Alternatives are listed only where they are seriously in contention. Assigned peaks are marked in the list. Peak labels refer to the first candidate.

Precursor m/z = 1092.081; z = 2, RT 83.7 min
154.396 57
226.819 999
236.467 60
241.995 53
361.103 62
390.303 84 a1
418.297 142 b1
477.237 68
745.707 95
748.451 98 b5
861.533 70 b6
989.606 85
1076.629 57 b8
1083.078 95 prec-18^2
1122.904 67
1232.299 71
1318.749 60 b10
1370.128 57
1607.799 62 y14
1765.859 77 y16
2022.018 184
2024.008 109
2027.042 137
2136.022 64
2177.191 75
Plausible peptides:
1. [+304.2071]-IGTTAIQSIETEESMIR [90%]
Backbone bonds with an ion: 6 of 16
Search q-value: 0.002
Source protein: Protein-tyrosine phosphatase 2 (Bd1204, Q6MNP0)
Taxon: Bdellovibrio bacteriovorus
Neutral mass: 2182.147 Da
Residues the ladder does not order: G2-T3, T4-A5, Q7-S8, I9-E10, T11-R17

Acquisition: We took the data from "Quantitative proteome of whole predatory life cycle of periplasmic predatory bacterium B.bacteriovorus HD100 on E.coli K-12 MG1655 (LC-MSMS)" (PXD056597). This sample is of Bdellovibrio bacteriovorus HD100 origin. Sample conditions: strain: HD100 and K-12 MG1655; material: cell pellet; genotype: wild type; medium: Ca/HEPES buffer. Cleavage enzyme: trypsin. Instrument: Orbitrap Fusion Lumos.